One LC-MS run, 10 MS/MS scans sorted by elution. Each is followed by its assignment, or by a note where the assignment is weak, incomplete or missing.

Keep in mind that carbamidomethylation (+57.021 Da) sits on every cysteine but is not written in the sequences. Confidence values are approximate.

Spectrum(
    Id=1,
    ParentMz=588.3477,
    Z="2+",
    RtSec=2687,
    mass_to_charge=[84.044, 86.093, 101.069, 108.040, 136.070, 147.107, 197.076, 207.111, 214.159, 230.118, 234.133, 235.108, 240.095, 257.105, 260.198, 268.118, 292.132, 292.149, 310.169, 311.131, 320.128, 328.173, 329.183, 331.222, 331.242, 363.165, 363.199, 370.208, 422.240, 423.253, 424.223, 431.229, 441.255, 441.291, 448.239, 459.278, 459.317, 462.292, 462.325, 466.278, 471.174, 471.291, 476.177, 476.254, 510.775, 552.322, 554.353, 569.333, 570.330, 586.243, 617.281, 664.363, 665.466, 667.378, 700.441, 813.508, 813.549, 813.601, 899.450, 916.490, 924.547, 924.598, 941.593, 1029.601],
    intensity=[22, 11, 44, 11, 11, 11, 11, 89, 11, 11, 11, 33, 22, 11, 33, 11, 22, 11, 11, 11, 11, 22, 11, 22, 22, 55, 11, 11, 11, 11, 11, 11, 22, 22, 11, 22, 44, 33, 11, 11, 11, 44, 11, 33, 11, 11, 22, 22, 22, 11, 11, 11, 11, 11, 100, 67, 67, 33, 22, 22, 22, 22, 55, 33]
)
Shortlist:
#1 AYQIIQQALK (90%)
Mods: none
Monoisotopic mass: 1174.6710 Da
Bond coverage: 4 of 9
Labelled peaks: 700.441 -> y6, 207.111 -> a2, 813.508 -> y7, 363.165 -> b3, 941.593 -> y8, 471.291 -> y8++, 235.108 -> b2, 260.198 -> y2, 476.254 -> b4, 84.044 -> immonium Q-NH3, 292.132 -> internal-YQ, 570.330 -> y5-NH3, 899.450 -> b8-NH3, 916.490 -> b8, 924.547 -> y8-NH3, 86.093 -> immonium L/I, 370.208 -> internal-IQQ

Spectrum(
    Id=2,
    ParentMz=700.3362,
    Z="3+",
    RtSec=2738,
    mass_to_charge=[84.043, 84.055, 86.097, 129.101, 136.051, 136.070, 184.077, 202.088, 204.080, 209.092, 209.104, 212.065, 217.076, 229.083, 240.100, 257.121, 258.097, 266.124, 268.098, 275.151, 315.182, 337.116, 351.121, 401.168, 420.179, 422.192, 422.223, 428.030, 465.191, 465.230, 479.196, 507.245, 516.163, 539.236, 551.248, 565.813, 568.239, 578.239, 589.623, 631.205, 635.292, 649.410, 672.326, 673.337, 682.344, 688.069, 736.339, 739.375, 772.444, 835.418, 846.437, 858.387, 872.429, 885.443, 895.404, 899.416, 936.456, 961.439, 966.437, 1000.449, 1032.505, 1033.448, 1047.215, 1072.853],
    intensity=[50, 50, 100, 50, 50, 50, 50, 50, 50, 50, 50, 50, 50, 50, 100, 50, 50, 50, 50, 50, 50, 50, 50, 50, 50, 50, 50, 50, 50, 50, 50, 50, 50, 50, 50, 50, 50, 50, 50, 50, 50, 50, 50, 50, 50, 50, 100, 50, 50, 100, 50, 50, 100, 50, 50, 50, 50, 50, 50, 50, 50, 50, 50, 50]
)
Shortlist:
#1 NNSTDVLQLNTYTQQM[+15.9949]GR (60%)
Labelled peaks: 86.097 -> immonium L/I, 736.339 -> y6, 84.043 -> immonium Q-NH3, 212.065 -> b2-NH3, 635.292 -> y5, 899.416 -> y7, 936.456 -> y8-CH4SO, 1000.449 -> y8

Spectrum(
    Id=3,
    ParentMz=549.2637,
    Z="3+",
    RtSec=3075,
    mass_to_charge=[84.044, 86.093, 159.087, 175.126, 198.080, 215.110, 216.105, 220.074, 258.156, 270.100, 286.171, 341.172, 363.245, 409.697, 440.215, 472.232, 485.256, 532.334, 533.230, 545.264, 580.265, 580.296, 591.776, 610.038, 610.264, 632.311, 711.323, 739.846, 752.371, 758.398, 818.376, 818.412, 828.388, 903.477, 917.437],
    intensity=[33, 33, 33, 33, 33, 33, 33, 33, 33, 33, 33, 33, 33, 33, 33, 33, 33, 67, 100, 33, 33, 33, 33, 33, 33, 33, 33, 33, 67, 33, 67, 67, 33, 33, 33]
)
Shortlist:
#1 MSAPDGVAVWVNEDR (90%)
Mods: none
Monoisotopic mass: 1644.7566 Da
Bond coverage: 4 of 14
Labelled peaks: 533.230 -> y4, 818.376 -> y6, 84.044 -> immonium E-H2O, 409.697 -> y6++, 440.215 -> internal-PDGVA, 632.311 -> y5, 711.323 -> b8-H2O, 828.388 -> b9, 917.437 -> y7

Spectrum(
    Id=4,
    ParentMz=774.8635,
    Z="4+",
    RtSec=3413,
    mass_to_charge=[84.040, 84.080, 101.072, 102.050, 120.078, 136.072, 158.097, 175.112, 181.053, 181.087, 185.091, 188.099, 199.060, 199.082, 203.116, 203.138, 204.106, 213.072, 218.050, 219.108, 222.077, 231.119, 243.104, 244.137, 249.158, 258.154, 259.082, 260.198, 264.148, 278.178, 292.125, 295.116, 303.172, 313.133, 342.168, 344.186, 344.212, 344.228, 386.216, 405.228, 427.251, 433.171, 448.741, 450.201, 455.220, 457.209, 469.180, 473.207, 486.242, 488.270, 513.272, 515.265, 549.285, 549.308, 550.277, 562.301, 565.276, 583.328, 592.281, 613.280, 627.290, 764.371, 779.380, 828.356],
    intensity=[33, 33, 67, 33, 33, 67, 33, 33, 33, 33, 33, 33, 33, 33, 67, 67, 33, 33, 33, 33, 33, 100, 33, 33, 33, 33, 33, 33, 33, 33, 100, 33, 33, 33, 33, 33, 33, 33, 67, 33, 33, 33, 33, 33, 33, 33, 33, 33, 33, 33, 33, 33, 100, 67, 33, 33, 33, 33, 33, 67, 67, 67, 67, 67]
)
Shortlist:
#1 MVLYQITEQNFNHSFSAEESQYM[+15.9949]QR (60%)
Labelled peaks: 231.119 -> b2, 101.072 -> immonium Q, 386.216 -> y3-CH4SO, 613.280 -> y4, 764.371 -> y6-CH4SO, 828.356 -> y6, 120.078 -> immonium F, 303.172 -> y2

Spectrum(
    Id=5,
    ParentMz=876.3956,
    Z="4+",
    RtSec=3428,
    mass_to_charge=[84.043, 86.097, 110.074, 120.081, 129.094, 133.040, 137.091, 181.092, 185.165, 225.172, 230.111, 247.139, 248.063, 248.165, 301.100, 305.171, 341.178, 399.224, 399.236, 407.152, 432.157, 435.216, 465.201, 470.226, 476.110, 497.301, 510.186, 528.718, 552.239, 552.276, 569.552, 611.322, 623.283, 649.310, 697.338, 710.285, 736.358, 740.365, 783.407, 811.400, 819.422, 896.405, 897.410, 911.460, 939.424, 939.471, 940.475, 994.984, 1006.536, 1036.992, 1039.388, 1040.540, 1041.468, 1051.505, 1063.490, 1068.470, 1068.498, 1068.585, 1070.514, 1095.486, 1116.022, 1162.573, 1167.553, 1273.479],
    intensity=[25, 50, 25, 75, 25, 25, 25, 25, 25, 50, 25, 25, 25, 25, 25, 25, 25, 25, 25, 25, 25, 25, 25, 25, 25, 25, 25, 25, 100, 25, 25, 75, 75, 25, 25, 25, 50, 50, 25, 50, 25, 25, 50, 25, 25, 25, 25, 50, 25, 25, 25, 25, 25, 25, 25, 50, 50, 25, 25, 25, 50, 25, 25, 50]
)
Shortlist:
#1 RIEPDEAQEVFELDRCIECGCCIASCGTK (99%)
Mods: only the fixed ones
Monoisotopic mass: 3501.5091 Da
Bond coverage: 14 of 28
Labelled peaks: 552.239 -> y5, 120.081 -> immonium F, 611.322 -> b5, 623.283 -> y6, 86.097 -> immonium L/I, 736.358 -> y7, 740.365 -> b6, 811.400 -> b7, 1068.498 -> b9, 1273.479 -> y11, 248.165 -> y2, 399.236 -> b3, 470.226 -> b8++, 528.718 -> y9++, 649.310 -> b11-NH3++, 896.405 -> y8, 911.460 -> a8, 939.471 -> b8, 940.475 -> b8 isotope, 1039.388 -> y9-NH3, 1167.553 -> b10

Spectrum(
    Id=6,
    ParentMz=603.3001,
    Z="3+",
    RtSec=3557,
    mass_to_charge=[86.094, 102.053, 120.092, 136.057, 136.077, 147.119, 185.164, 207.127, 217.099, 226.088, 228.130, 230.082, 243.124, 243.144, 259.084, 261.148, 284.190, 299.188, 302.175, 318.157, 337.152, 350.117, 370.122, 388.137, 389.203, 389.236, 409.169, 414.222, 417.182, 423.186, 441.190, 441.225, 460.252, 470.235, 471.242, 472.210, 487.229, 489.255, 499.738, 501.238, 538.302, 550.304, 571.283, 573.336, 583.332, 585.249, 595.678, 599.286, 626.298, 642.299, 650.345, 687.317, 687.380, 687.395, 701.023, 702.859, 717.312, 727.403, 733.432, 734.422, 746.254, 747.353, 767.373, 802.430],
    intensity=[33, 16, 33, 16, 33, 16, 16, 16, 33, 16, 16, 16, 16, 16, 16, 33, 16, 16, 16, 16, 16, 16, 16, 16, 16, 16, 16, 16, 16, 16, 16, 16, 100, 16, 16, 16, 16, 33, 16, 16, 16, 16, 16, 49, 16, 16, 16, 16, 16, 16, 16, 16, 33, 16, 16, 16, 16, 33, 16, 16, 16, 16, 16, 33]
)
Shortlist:
#1 FSASLEEELDNIAQNK (60%)
Labelled peaks: 460.252 -> y4, 573.336 -> y5, 86.094 -> immonium L/I, 217.099 -> b2-H2O, 687.380 -> y6, 243.144 -> y2-H2O

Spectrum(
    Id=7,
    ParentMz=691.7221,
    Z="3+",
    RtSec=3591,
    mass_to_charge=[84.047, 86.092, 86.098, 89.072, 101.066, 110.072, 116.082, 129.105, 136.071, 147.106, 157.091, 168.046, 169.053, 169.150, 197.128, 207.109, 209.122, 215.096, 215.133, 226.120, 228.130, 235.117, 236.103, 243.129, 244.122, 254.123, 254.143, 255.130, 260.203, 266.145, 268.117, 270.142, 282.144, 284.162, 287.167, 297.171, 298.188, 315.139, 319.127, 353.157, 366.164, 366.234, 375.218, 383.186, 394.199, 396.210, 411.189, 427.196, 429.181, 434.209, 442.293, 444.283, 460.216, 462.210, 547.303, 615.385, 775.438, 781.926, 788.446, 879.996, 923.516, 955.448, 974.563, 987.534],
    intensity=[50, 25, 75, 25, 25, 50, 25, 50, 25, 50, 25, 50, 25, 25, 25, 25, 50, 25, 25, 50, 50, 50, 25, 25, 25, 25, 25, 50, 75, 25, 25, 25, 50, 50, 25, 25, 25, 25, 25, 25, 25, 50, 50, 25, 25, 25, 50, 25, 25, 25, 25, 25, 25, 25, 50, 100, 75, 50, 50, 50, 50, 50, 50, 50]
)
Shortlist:
#1 VGASPVPHAQILQSVVDDLK (90%)
Mods: none
Monoisotopic mass: 2072.1266 Da
Bond coverage: 5 of 19
Labelled peaks: 86.098 -> immonium L/I, 110.072 -> immonium H, 129.105 -> a2, 228.130 -> b3, 375.218 -> y3, 781.926 -> y14++, 879.996 -> y16++, 923.516 -> y17++, 987.534 -> y19++

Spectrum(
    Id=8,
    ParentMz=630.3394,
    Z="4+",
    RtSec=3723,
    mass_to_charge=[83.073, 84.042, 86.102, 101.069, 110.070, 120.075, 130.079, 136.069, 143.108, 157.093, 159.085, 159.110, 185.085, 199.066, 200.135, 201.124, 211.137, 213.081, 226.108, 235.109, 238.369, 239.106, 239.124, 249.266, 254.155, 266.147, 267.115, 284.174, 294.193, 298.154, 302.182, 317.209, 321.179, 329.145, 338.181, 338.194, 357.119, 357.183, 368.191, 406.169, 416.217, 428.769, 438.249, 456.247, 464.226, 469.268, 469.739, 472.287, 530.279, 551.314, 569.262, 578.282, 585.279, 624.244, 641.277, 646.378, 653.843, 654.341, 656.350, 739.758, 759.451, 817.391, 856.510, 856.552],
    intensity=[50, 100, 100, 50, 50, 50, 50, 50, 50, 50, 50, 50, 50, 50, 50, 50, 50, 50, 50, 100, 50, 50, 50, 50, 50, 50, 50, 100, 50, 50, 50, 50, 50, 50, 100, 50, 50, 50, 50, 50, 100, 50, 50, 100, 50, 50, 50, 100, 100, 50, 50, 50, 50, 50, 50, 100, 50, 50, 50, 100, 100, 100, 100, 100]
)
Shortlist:
#1 THVTSGFSPSATVLYNPIESIGLK (90%)
Mods: none
Monoisotopic mass: 2517.3115 Da
Bond coverage: 6 of 23
Labelled peaks: 338.181 -> b3, 646.378 -> y6, 759.451 -> y7, 817.391 -> b8, 856.510 -> y8, 110.070 -> immonium H, 159.110 -> y3++, 428.769 -> y8++, 578.282 -> b12-H2O++

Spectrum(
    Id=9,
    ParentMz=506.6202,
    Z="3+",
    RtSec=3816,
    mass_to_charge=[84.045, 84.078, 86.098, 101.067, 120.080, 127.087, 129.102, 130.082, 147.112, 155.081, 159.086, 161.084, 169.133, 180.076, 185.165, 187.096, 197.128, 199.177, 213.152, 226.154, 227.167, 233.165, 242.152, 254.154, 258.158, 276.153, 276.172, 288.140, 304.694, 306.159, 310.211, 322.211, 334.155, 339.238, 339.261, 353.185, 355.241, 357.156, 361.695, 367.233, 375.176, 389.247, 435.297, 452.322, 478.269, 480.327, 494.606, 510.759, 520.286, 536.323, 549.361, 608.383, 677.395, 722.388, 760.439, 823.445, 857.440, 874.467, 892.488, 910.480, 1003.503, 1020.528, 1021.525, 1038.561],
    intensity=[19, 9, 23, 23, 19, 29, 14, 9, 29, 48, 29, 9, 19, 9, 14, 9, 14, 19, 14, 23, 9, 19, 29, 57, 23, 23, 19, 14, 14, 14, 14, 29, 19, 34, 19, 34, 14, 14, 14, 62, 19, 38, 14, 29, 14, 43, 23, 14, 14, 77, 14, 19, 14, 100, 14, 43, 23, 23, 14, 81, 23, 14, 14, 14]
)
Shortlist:
#1 GPVLLQSTWFLEK (99%)
Mods: none
Monoisotopic mass: 1516.8290 Da
Bond coverage: 10 of 12
From protein: Catalase (katA, P77872)
Labelled peaks: 722.388 -> y5, 910.480 -> y7, 367.233 -> b4, 254.154 -> b3, 155.081 -> b2, 480.327 -> b5, 823.445 -> y6, 389.247 -> y3, 353.185 -> y5-NH3++, 127.087 -> a2, 147.112 -> y1, 242.152 -> internal-LQ, 452.322 -> a5, 86.098 -> immonium L/I, 226.154 -> a3, 276.153 -> y2, 84.045 -> immonium E-H2O, 120.080 -> immonium F, 169.133 -> internal-PV-CO, 334.155 -> internal-WF, 608.383 -> b6, 129.102 -> y1-H2O, 197.128 -> internal-PV, 361.695 -> y5++, 510.759 -> y8-H2O++, 677.395 -> b7-H2O, 1020.528 -> y8-H2O, 1021.525 -> y8-NH3

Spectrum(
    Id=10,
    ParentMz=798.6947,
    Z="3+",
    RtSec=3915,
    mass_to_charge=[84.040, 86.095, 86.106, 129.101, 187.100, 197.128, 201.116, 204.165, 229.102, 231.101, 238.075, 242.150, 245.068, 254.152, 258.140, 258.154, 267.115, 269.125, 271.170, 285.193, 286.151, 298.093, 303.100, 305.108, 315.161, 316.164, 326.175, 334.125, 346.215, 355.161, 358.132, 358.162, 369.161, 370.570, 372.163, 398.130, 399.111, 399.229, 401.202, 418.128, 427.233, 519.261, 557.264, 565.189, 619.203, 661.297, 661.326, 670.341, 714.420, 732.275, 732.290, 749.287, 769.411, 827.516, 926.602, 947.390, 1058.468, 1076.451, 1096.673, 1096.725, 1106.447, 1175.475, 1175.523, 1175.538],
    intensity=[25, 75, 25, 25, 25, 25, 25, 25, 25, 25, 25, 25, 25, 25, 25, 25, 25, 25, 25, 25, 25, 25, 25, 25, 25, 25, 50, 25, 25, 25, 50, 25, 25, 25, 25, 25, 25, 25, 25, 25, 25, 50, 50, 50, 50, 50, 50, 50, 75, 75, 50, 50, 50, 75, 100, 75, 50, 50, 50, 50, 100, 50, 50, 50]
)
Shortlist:
#1 MDGNM[+15.9949]AILEDIVEGNDAANEEK (80%)
#2 M[+15.9949]DGNMAILEDIVEGNDAANEEK (10%)
Same sequence; the site is what is uncertain.
From protein: Neuraminyllactose-binding hemagglutinin (F7218_05985, A0A7K1P149)
Labelled peaks, assuming the first: 1106.447 -> b10, 86.095 -> immonium L/I, 732.275 -> b7-NH3, 947.390 -> y9, 661.326 -> y6, 749.287 -> b7, 1076.451 -> y10, 1175.523 -> y11, 129.101 -> y1-H2O, 258.140 -> y2-H2O, 358.162 -> internal-LED

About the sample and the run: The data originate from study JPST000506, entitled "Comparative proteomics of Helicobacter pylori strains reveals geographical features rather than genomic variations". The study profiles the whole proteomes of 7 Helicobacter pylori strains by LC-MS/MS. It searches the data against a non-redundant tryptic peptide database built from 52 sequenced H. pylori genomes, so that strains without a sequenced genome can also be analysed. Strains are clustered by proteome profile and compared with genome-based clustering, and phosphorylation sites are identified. Bacterial cell lysates digested with trypsin, with phosphopeptide analysis; LC-MS/MS on Q Exactive and TripleTOF 5600 instruments. The sample: organism: Helicobacter pylori. The sample was digested using trypsin.